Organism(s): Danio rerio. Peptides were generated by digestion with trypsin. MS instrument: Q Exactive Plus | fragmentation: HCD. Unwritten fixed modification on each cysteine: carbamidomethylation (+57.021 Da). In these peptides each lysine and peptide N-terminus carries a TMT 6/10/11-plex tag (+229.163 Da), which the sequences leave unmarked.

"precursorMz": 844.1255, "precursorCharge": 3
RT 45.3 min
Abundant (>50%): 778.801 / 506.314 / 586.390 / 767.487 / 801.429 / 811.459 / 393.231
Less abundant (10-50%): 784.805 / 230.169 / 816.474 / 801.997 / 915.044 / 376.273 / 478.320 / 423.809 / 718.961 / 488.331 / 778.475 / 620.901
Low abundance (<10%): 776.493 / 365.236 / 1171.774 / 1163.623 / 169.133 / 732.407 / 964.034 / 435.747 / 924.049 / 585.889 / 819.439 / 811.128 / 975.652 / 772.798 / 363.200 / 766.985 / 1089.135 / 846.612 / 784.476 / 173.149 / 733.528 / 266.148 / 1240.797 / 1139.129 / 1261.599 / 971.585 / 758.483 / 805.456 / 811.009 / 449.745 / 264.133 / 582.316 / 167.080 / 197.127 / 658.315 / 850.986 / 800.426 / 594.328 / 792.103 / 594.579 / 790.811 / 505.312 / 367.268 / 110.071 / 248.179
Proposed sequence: YIPES(ph)PPVS(ph)PVELKK - very high
Molecular formula: C103[13C]12H189N20[15N]3O35P2 | Precursor error: +1.6 ppm | Matched intensity: 64% | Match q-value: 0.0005 | Source protein: cyclin-dependent kinase (cdk11b, A0A8M3BC62) | Position in protein: 418-432 | Organism: Danio rerio | Neutral mass: 2529.355 Da
Assignments: int(PV-CO) 169.133, int(PV) 197.127, intact tag 230.169, a1 365.236, y2^2+ 367.268, y1 376.273, b1 393.231, y3^2+ 423.809, a2 478.320, y4^2+ 488.331, b2 506.314, y6^2+ 586.390, y7-H3PO4^2+ 620.901, y9-H3PO4^2+ 718.961, b4 732.407, y2 733.528, y10-H3PO4^2+ 767.487, b5-H3PO4 801.429, prec-H3PO4^3+ 811.459, y10^2+ 816.474, y3 846.612, y11-H3PO4^2+ 850.986, y13-H3PO4^2+ 964.034, y4 975.652, y6 1171.774, y7-H3PO4 1240.797, b9-H3PO4 1261.599